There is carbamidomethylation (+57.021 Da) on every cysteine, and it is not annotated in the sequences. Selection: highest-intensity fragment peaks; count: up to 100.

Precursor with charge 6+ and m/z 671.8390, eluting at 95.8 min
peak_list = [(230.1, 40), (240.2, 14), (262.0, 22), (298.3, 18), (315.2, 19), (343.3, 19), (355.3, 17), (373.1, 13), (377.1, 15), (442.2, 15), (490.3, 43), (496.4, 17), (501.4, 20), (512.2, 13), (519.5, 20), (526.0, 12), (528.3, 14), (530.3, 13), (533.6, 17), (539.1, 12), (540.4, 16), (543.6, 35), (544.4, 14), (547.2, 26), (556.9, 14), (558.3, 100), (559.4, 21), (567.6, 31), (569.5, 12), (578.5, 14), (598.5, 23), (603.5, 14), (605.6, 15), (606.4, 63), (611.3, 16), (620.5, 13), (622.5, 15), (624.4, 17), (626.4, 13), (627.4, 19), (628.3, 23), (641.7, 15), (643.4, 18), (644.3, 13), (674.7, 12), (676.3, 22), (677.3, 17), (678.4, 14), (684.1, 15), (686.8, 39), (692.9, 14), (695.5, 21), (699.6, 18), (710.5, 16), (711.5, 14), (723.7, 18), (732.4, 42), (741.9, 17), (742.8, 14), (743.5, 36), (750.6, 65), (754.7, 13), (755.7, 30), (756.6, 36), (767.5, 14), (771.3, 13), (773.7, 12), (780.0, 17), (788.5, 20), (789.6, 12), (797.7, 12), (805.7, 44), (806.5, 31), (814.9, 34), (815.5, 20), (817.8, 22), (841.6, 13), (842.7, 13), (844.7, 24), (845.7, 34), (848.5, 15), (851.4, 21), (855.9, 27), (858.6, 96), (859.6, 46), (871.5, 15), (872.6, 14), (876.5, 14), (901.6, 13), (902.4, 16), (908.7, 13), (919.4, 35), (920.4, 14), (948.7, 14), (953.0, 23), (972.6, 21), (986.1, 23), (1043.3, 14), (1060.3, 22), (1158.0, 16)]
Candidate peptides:
1. FNDLGEENFQGLVLIAFSQYLQQCPFDEHVKLVK	0.99
Measured neutral mass: 4024.990 Da
Residues whose order the peaks leave open: F1-N2, E7-N8, F9-F17, S18-Q22, Q23-C24, P25-E28, H29-K34
Peak labels:
| m/z | ion |
|---|---|
| 723.7 | y6 |
| 606.4 | y10++ |
| 750.6 | y12++ +QC |
| 1060.3 | y17++ |
| 262.0 | b2 +FN |
| 377.1 | b3 +D |
| 490.3 | b4 +L |
| 547.2 | b5 +G |
| 676.3 | b6 +E |
| 919.4 | b8 +EN |
| 902.4 | b8-NH3 |
| 920.4 | b8 13C |

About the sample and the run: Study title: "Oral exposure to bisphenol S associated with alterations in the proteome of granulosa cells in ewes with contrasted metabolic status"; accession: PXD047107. Sample: Ovis aries. Conditions of this sample: strain: Ile-de-France; material: granulosa cells from preovulatory follicles; fraction: gel band 2. The protease here was trypsin. Analysis was carried out on LTQ Orbitrap Velos. The fragment scans are low resolution (about ±0.5 m/z).